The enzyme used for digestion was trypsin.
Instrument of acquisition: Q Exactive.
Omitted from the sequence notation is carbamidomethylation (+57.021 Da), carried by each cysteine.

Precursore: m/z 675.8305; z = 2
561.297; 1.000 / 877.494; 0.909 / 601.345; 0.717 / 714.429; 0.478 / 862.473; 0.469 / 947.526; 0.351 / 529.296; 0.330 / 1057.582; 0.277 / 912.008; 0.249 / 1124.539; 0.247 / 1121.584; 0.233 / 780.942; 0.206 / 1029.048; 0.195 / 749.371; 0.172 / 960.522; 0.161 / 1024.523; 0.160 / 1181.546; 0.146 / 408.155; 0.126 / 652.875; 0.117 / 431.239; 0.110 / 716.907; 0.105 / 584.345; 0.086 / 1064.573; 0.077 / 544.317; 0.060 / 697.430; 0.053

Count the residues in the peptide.
Length: 11 residues.

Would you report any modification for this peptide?
Yes, this peptide has oxidation on M4.

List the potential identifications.
1) NDPM(+15.99)YLGLQQR	99%

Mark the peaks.
431.239 → y3
601.345 → y5
714.429 → y6
877.494 → y7
1024.523 → y8
1121.584 → y9
561.297 → y9^2+
1057.582 → y9-CH4SO
529.296 → y9-CH4SO^2+

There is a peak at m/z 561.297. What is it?
The ion observed at m/z 561.297 is y9^2+. It represents the last 9 residues (PMYLGLQQR), charge 2+.

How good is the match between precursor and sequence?
Taking 675.8272 as the calculated m/z, the error equals +4.9 ppm.

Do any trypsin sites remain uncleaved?
Missed cleavages: none.

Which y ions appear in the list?
y3, y5, y6, y7, y8 and y9.